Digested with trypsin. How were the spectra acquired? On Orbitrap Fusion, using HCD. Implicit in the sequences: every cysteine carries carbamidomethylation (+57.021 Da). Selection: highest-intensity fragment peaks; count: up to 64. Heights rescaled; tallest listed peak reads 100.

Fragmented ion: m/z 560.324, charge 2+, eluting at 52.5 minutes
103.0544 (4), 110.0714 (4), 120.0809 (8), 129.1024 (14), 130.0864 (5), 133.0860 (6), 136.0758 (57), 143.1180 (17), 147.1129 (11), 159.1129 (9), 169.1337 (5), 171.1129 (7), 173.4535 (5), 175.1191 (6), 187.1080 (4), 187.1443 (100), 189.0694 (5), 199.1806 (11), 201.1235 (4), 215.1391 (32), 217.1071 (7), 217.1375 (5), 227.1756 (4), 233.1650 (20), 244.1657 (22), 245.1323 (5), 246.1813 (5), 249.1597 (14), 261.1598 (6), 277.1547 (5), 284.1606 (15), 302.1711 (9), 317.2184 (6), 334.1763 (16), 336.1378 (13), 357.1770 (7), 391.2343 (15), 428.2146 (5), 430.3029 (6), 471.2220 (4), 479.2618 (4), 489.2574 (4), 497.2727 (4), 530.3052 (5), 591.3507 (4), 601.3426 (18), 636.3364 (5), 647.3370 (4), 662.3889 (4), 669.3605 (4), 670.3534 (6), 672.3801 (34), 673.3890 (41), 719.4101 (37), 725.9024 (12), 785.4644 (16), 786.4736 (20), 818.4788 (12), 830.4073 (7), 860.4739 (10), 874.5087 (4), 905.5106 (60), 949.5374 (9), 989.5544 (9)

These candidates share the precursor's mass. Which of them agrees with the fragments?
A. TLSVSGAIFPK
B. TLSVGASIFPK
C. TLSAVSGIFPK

Answer: B
Totals of matched b and y ions: 8 for A, 10 for B and 7 for C.

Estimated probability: 99%
Interpreted peaks: 147.11 y1 | 244.17 y2 | 391.23 y3 | 591.35 y5 | 662.39 y6 | 719.41 y7 | 818.48 y8 | 905.51 y9 | 215.14 b2 | 302.17 b3 | 129.10 y1-H2O | 130.09 y1-NH3 | 284.16 b3-H2O | 187.14 a2 | 120.08 Imm-F
Likely also present: MGFLAAQLNR, 2+, precursor 560.80. Ions: 175.12 y1 | 189.07 b2 | 336.14 b3 | 530.31 y4 | 601.34 y5 | 672.38 y6 | 785.46 y7 | 989.55 y9